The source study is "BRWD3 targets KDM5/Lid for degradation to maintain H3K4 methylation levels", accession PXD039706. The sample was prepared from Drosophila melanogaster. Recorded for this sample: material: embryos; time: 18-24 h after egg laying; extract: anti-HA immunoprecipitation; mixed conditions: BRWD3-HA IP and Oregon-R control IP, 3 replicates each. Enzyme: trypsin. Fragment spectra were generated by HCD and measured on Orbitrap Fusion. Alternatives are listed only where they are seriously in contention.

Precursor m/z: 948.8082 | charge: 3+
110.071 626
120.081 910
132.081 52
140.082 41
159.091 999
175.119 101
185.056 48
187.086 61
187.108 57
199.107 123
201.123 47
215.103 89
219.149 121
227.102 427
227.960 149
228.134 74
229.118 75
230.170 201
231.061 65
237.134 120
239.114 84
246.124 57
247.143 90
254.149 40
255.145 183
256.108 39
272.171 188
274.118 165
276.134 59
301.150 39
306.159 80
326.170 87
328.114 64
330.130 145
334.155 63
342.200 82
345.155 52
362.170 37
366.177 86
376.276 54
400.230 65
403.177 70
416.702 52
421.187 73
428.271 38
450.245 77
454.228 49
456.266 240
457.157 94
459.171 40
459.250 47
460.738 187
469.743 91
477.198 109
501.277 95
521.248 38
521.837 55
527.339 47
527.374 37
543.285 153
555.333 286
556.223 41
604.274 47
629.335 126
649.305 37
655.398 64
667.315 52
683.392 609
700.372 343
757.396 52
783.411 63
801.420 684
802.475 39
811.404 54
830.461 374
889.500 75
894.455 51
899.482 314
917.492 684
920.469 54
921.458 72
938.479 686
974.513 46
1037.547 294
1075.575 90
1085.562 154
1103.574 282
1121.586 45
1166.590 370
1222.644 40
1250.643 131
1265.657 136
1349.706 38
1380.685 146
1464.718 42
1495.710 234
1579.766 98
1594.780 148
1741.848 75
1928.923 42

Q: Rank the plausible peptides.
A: [TMT6plex]-PEVQFSWFVDDVEVHTAQTQPR
Reliability: 0.99
Could also be: nothing close

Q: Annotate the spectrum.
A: [(159.09, "imm. W"), (120.08, "imm. F"), (938.48, "y8+"), (801.42, "y7+"), (917.49, "b6+"), (110.07, "imm. H"), (683.39, "b4+"), (830.46, "b5+"), (1166.59, "y10+"), (700.37, "y6+"), (899.48, "b6-H2O+"), (1037.55, "y9+"), (555.33, "b3+"), (1103.57, "b7+"), (456.27, "b2+"), (1495.71, "y13+"), (230.17, "whole tag"), (272.17, "y2+"), (460.74, "y8-H2O++"), (255.15, "y2-NH3+"), (274.12, "SW internal"), (1085.56, "b7-H2O+"), (1594.78, "y14+"), (1380.69, "y12+"), (330.13, "VDD internal"), (1265.66, "y11+"), (1250.64, "b8+"), (629.34, "y5+"), (219.15, "FV-CO internal"), (237.13, "VH internal"), (477.20, "FVDD internal"), (175.12, "y1+"), (1579.77, "b11+"), (501.28, "y4+"), (469.74, "y8++"), (247.14, "FV internal"), (1075.58, "a7+"), (215.10, "VD internal"), (366.18, "EVH internal"), (239.11, "HT internal"), (306.16, "WF-CO internal"), (1741.85, "y15+"), (229.12, "EV internal"), (889.50, "a6+"), (228.13, "VQ internal"), (421.19, "FSW internal"), (921.46, "y8-NH3+"), (403.18, "FSW-H2O internal"), (400.23, "y3+"), (231.06, "DD internal"), (655.40, "a4+"), (334.16, "WF internal"), (783.41, "y7-H2O+"), (276.13, "QF internal"), (187.11, "VD-CO internal"), (246.12, "SW-CO internal"), (920.47, "y8-H2O+"), (201.12, "EV-CO internal"), (527.34, "a3+"), (1222.64, "a8+"), (459.17, "DDVE internal"), (301.15, "TAQ internal"), (256.11, "SW-H2O internal"), (428.27, "a2+"), (1349.71, "b9+"), (362.17, "FVD internal")]

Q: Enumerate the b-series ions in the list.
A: b2, b3, b4, b5, b6, b7, b8, b9 and b11.

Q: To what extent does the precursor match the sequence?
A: The calculated m/z is 948.8100, so the error is -1.9 ppm.